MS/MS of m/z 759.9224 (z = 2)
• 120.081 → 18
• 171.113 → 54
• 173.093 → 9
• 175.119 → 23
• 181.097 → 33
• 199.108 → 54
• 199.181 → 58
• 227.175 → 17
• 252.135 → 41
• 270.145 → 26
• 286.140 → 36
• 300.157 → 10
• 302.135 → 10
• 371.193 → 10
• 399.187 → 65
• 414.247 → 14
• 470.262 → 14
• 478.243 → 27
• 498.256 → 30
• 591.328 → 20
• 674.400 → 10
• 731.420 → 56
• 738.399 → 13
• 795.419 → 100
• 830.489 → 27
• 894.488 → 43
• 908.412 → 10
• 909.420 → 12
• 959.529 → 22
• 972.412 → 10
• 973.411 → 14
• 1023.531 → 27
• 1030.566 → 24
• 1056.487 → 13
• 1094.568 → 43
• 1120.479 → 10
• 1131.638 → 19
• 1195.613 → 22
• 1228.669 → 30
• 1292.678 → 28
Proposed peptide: LLPTAEVGFLGM[+15.9949]VR
Confidence: almost certain
PTMs: oxidation on M12
Calculated monoisotopic mass: 1517.8276 Da
Intensity explained: 76%
Bond coverage: 10 of 13
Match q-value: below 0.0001
Residues whose order the peaks leave open: G11-V13
Annotated peaks:
| m/z | ion |
|---|---|
| 795.419 | y7 |
| 399.187 | int(PTAE) |
| 199.181 | a2 |
| 731.420 | y7-CH4SO |
| 1094.568 | y10 |
| 894.488 | y8 |
| 252.135 | int(PTA-H2O) |
| 286.140 | int(EVG) |
| 1228.669 | y12-CH4SO |
| 498.256 | int(PTAEV) |
| 1292.678 | y12 |
| 1023.531 | y9 |
| 478.243 | y4 |
| 830.489 | y8-CH4SO |
| 270.145 | int(PTA) |
| 1030.566 | y10-CH4SO |
| 175.119 | y1 |
| 1195.613 | y11 |
| 959.529 | y9-CH4SO |
| 591.328 | y5 |
| 120.081 | Imm-F |
| 227.175 | b2 |
| 414.247 | y4-CH4SO |
| 738.399 | y6 |
| 674.400 | y6-CH4SO |
| 300.157 | int(AEV) |
| 302.135 | int(TAE) |

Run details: Derived from Microbacterium sp. Proteins were proteolysed with trypsin. Instrument: Q Exactive HF.